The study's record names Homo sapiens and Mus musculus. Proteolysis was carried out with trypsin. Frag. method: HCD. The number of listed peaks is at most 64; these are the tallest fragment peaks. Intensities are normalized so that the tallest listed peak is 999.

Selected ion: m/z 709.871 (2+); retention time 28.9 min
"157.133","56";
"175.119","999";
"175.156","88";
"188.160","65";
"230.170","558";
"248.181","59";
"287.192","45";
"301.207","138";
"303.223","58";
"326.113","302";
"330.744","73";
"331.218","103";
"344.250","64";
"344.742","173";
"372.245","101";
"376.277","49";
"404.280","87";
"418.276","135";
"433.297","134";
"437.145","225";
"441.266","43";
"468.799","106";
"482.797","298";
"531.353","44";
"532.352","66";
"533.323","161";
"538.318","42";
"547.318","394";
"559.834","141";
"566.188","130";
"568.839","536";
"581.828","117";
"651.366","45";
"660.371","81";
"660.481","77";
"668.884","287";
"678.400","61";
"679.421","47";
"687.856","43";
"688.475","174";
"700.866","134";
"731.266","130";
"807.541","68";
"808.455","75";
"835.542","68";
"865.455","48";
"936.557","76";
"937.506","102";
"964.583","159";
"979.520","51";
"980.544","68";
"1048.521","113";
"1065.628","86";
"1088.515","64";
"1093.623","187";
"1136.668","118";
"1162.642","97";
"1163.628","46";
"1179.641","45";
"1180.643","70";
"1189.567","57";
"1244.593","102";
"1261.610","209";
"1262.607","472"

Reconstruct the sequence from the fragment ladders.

Precursor m/z 709.871 at 2+ works out to 1417.727 Da neutral mass.

y ions, from the C-terminus, starting at water plus a proton (19.018):
y1 175.119: +156.101 = R
y2 326.113: +150.994 = C(+47.98)
y ion 731.266: +405.153 = a gap, left open
y ion 1088.515: +357.249 = K(+229.16)
Delta (MH+ - last y): 330.22 = T with the terminal +229.16

b series from the N-terminal end, starting value H+ (1.007):
b1 331.218: +330.211 = T with the terminal +229.16
b2 688.475: +357.257 = K(+229.16)
b3 835.542: +147.067 = F
b4 964.583: +129.041 = E
b5 1093.623: +129.040 = E
Gap from the last b ion to MH+ - H2O: 307.10 = maybe C(+57.02) + F; order not shown

The assignment is (tmt)-TK(tmt)FEEC(triox)R, and calculation gives its mass as 1417.728 Da.

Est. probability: 0.90
Ions assigned: 175.119 y1, 230.170 whole tag, 547.318 b5^2, 326.113 y2, 482.797 b4^2, 437.145 y3-H2O, 1093.623 b5, 688.475 b2, 964.583 b4, 700.866 p-H2O^2, 731.266 y5, 566.188 y4-H2O, 331.218 b1, 1065.628 a5, 660.481 a2, 807.541 a3, 835.542 b3, 1088.515 y6, 303.223 a1, 538.318 b5-H2O^2